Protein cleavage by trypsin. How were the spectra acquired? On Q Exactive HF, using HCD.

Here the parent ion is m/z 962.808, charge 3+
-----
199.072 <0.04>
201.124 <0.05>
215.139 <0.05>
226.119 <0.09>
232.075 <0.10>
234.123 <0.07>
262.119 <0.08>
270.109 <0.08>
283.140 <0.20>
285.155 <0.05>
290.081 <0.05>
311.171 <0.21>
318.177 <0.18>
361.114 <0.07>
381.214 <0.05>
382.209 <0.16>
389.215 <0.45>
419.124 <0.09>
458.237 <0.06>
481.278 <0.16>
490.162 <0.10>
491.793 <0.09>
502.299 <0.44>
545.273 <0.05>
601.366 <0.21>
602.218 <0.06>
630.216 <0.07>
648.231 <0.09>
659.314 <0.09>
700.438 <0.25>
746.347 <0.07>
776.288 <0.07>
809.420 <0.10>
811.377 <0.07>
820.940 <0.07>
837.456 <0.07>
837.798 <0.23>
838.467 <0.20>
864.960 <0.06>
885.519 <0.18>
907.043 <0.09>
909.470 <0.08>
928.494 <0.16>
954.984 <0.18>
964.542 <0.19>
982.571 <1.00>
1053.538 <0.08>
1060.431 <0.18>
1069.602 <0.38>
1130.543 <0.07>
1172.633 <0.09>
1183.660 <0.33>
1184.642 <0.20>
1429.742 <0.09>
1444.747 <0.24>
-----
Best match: AC(+57.02)EESAQGQVVSPVNFNSPGQVVIAGNK
ID confidence: high, 99%
Next best: none in contention
Mods: carbamidomethylation on C2 | Calculated monoisotopic mass: 2885.3978 Da | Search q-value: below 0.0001 | Order taken from the database: A1-C2, S5-A6, G8-V10, V11-S12, P13-V14, N15-F16, G20-Q21, G26-K28
Fragment ions: y3 +GNK 318.177, y4 +A 389.215, y5 +I 502.299, y6 +V 601.366, y7 +V 700.438, y9 +GQ 885.519, y10 +P 982.571, y10^2+ 491.793, y11 +S 1069.602, y12 +N 1183.660, y14 +NF 1444.747, y16^2+ +PV 820.940, b2 +AC(+57.02) 232.075, b3 +E 361.114, b4 +E 490.162, b6 +SA 648.231, b7 +Q 776.288, b10 +GQV 1060.431, b6-H2O 630.216, int(NF-CO) 234.123, int(NF) 262.119, int(PGQ) 283.140, int(GQV) 285.155, int(C(+57.02)E) 290.081, int(PVN) 311.171, int(PGQV) 382.209, int(C(+57.02)EE) 419.124, int(PVNF) 458.237, int(PGQVV) 481.278, int(PVNFNS) 659.314